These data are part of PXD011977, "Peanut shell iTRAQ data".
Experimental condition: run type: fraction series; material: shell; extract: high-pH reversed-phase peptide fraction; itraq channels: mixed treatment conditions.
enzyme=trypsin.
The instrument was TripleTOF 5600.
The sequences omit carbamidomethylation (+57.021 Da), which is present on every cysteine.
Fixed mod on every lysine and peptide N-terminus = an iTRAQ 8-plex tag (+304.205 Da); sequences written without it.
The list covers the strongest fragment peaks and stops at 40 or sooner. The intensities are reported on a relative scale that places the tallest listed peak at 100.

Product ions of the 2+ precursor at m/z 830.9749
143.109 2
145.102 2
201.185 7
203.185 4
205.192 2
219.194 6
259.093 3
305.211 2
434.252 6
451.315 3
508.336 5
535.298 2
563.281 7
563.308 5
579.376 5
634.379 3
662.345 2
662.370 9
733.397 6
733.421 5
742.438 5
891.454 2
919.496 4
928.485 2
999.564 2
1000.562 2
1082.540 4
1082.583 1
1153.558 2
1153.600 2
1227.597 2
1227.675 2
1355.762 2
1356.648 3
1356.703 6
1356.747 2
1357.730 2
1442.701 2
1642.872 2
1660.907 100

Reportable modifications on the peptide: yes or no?
Negative.

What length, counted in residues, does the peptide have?
Number of residues: 9.

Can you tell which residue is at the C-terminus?
Lysine, i.e. K.

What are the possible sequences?
EEVAWYAGK
How sure: confident

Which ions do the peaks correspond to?
y1 = 451.315, y2 = 508.336, y3 = 579.376, y4 = 742.438, y6 = 999.564, y8 = 1227.675, b1 = 434.252, b2 = 563.308, b3 = 662.370, b4 = 733.397, b5 = 919.496, b6 = 1082.540, b7 = 1153.600, a2 = 535.298, a3 = 634.379, prec = 1660.907, whole tag = 305.211

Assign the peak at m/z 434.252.
The peak at m/z 434.252 comes from b1, that is, the first residue (E), charge 1+.